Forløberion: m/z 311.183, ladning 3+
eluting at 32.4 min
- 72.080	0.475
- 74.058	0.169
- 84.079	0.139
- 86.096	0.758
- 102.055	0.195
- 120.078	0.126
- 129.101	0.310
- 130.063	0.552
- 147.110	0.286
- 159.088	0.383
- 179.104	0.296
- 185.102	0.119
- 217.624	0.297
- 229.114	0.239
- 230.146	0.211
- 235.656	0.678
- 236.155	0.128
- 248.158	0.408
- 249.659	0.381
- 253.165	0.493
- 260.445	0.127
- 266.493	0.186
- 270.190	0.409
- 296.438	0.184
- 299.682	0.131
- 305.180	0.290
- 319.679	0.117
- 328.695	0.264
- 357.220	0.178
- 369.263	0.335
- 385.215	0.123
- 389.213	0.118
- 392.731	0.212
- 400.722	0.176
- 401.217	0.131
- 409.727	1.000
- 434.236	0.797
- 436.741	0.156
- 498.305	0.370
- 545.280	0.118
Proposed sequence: LRVEWTK (0.99)
Modifications: none
Formula: C43H70N12O11
Matched intensity: 67%
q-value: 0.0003
Observed mass: 930.527 Da
Order taken from the database: none
Assignments:
147.110 → y(1) +K
248.158 → y(2) +T
434.236 → y(3) +W
217.624 → y(3)^2+
409.727 → y(6)^2+ +RVE
270.190 → b(2) +LR
369.263 → b(3) +V
498.305 → b(4) +E
249.659 → b(4)^2+
129.101 → y(1)-H2O
230.146 → y(2)-H2O
545.280 → y(4)-H2O
400.722 → y(6)-H2O^2+
401.217 → y(6)-NH3^2+
253.165 → b(2)-NH3
305.180 → p-H2O^3+
385.215 → internal-RVE
72.080 → immonium V
84.079 → immonium K-NH3
86.096 → immonium L/I
102.055 → immonium E
159.088 → immonium W

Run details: Species of origin: Morus alba. The digestion used trypsin. Mass spectrometer 6550 iFunnel Q-TOF LC/MS, fragmentation CID.